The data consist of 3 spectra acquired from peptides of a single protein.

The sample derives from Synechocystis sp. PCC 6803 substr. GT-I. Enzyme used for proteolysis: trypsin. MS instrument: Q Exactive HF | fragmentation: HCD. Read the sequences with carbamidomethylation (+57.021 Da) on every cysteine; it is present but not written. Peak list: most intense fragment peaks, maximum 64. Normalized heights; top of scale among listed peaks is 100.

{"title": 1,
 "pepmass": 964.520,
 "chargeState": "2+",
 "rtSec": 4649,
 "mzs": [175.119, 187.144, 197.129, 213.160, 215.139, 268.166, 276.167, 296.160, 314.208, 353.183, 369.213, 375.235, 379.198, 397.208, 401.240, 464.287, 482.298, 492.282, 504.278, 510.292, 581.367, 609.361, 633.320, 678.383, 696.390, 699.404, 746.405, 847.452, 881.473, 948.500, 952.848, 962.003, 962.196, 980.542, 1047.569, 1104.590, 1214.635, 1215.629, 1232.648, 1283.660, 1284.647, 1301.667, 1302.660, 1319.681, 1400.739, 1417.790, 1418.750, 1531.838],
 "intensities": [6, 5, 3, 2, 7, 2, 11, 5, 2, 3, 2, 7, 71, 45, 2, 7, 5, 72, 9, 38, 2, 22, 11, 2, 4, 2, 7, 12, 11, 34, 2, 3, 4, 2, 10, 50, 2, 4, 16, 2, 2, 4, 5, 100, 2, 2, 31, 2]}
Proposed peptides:
- (-17.03)-QAITLVSQGVTTLEEVTR, probability 99%
Peaks accounted for: 175.119 [y1] | 276.167 [y2] | 375.235 [y3] | 504.278 [y4] | 633.320 [y5] | 746.405 [y6] | 847.452 [y7] | 948.500 [y8] | 1047.569 [y9] | 1104.590 [y10] | 1232.648 [y11] | 1319.681 [y12] | 1418.750 [y13] | 1531.838 [y14] | 296.160 [b3] | 397.208 [b4] | 510.292 [b5] | 609.361 [b6] | 696.390 [b7] | 881.473 [b9] | 980.542 [b10] | 1214.635 [y11-18] | 1215.629 [y11-17] | 1301.667 [y12-18] | 1302.660 [y12-17] | 1400.739 [y13-18] | 379.198 [b4-18] | 492.282 [b5-18] | 678.383 [b7-18] | 268.166 [a3] | 369.213 [a4] | 482.298 [a5] | 581.367 [a6] | 187.144 [int. IT-28] | 197.129 [int. IT-18] | 213.160 [int. LV] | 215.139 [int. IT] | 314.208 [int. TLV] | 401.240 [int. TLVS]

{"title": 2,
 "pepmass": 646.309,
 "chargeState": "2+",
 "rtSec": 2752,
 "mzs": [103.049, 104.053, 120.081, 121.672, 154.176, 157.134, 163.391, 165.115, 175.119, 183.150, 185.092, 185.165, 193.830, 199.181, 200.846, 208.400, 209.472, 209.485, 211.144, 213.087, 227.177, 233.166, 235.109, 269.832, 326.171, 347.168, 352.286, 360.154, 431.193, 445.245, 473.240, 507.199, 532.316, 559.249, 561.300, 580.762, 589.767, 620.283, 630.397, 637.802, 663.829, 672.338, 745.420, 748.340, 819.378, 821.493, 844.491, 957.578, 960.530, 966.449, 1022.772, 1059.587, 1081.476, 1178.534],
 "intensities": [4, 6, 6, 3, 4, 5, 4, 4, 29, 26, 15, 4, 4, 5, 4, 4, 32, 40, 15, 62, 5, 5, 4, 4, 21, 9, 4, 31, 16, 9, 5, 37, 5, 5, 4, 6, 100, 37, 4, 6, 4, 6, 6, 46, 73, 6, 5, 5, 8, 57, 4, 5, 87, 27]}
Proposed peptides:
- LPDFAQLCGDR, probability 99%
Peaks accounted for: 175.119 [y1] | 347.168 [y3] | 507.199 [y4] | 620.283 [y5] | 748.340 [y6] | 819.378 [y7] | 966.449 [y8] | 1081.476 [y9] | 1178.534 [y10] | 589.767 [y10^2] | 211.144 [b2] | 326.171 [b3] | 473.240 [b4] | 672.338 [b6] | 580.762 [y10-18^2] | 183.150 [a2] | 445.245 [a4] | 637.802 [prec-17^2] | 185.092 [int. PD-28] | 213.087 [int. PD] | 360.154 [int. PDF] | 431.193 [int. PDFA] | 559.249 [int. PDFAQ] | 120.081 [imm(F)]

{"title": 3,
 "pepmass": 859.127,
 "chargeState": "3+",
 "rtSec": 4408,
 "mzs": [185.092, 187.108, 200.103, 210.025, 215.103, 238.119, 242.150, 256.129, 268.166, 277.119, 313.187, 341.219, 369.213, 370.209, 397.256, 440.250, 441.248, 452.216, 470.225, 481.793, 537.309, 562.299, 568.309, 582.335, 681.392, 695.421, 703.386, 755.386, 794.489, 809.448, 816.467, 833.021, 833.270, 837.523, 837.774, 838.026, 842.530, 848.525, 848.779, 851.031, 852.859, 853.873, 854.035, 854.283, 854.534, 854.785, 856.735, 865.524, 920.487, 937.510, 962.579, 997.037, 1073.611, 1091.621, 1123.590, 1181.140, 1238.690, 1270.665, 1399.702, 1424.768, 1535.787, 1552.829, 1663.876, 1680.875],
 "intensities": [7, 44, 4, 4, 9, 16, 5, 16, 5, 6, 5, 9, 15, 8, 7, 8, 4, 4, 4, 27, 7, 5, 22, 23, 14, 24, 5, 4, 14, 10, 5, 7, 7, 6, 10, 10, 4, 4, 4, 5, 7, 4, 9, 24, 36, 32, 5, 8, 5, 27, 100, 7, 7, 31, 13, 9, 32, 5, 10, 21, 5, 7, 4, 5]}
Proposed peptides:
- DVPSAIAQLQQWFEPAVLGQHLK, probability 99%
Peaks accounted for: 397.256 [y3] | 582.335 [y5] | 695.421 [y6] | 794.489 [y7] | 865.524 [y8] | 962.579 [y9] | 481.793 [y9^2] | 1091.621 [y10] | 1238.690 [y11] | 1424.768 [y12] | 1552.829 [y13] | 1680.875 [y14] | 997.037 [y17^2] | 1181.140 [y21^2] | 215.103 [b2] | 470.225 [b5] | 1073.611 [y10-18] | 537.309 [y10-18^2] | 452.216 [b5-18] | 187.108 [a2] | 185.092 [int. PS] | 200.103 [int. AQ] | 238.119 [int. PSA-18] | 242.150 [int. QL] | 256.129 [int. PSA] | 268.166 [int. PAV] | 277.119 [int. FE] | 313.187 [int. IAQ] | 341.219 [int. AVLG] | 369.213 [int. PSAI] | 370.209 [int. QLQ] | 440.250 [int. PSAIA] | 441.248 [int. AQLQ] | 568.309 [int. PSAIAQ]

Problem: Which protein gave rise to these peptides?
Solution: General secretion pathway protein E (gspE, Q55799).

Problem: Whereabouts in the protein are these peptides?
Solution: LPDFAQLCGDR (357-367), DVPSAIAQLQQWFEPAVLGQHLK (486-508), QAITLVSQGVTTLEEVTR (617-634).

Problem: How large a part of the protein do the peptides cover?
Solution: That is 52 of 813 residues, so 6%.